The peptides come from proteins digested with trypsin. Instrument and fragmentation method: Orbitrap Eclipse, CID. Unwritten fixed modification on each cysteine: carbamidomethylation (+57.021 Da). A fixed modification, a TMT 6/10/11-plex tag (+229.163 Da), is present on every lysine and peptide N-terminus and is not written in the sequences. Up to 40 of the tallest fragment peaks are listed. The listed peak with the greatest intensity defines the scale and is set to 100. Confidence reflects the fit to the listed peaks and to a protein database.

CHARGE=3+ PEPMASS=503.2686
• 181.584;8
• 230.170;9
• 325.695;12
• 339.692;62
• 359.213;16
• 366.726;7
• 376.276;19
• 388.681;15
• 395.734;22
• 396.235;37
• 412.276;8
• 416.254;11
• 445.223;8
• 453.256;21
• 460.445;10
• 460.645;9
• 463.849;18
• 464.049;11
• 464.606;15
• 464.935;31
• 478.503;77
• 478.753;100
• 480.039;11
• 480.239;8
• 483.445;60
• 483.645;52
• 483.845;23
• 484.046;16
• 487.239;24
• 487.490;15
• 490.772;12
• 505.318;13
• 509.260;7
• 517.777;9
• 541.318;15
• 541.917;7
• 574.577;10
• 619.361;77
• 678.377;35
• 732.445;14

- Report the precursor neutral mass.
  1506.784 Da; that is (m/z − 1.00728) times 3.

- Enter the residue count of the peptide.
  Length: 8 residues.

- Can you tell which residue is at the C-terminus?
  Lysine (K)

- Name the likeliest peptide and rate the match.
  LS(+79.97)EHINEK
Chance of being right: 0.99
Could also be: none

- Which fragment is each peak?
  - y1 +K, 376.28
- y2 +E, 505.32
- y3 +N, 619.36
- y4 +I, 732.45
- y4++, 366.73
- b4++, 388.68
- b5++ +I, 445.22
- y6-H2O++, 490.77
- b2-H3PO4, 412.28
- b3-H3PO4, 541.32
- b4-H3PO4, 678.38
- b4-H3PO4++, 339.69
- b5-H3PO4++, 396.24
- b6-H3PO4++, 453.26
- b7-H3PO4++, 517.78
- whole tag, 230.17

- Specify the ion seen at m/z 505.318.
  The identity of the m/z 505.318 peak is y2: the last 2 residues (EK), charge 1+.

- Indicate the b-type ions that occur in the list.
  b4 and b5.

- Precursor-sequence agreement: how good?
  Referenced to the computed m/z of 503.2689, the error is -0.6 ppm.